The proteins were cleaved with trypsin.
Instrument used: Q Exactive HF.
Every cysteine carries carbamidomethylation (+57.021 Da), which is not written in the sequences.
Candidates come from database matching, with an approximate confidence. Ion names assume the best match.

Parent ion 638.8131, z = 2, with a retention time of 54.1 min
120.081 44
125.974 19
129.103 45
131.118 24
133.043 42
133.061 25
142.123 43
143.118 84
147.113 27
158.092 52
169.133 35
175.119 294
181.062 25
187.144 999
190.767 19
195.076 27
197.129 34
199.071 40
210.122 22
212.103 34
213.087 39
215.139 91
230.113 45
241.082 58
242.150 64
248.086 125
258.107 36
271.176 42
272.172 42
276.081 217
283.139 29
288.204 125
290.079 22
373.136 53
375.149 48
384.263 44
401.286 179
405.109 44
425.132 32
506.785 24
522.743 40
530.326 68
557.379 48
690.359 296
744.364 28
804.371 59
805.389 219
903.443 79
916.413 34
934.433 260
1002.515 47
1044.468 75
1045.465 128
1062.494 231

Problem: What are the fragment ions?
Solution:
ion	m/z
y1+ +R	175.119
y2+ +L	288.204
y3+ +L	401.286
y4+ +E	530.326
y5+ +C	690.359
y6+ +D	805.389
y7+ +E	934.433
y8+ +Q	1062.494
b2+ +TL	215.139
y1-NH3+	158.092
y2-NH3+	271.176
y3-NH3+	384.263
y7-H2O+	916.413
y8-H2O+	1044.468
y8-NH3+	1045.465
y8-H2O++	522.743
b2-H2O+	197.129
a2+	187.144
int QE-CO	230.113
int LQ	242.150
int QE	258.107
int CE	290.079
int QED	373.136
int EDC	405.109
immonium C(cam)	133.043

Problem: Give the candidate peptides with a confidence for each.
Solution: TLQEDCELLR
How sure: secure, 99%

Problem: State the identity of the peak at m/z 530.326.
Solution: That's y4+ at m/z 530.326, in other words the last 4 residues (ELLR), charge 1+.

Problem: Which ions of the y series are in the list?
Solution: y1, y2, y3, y4, y5, y6, y7 and y8.

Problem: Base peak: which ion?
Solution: The ion a2+ gives the peak at m/z 187.144; it corresponds to the first 2 residues (TL), charge 1+, minus CO.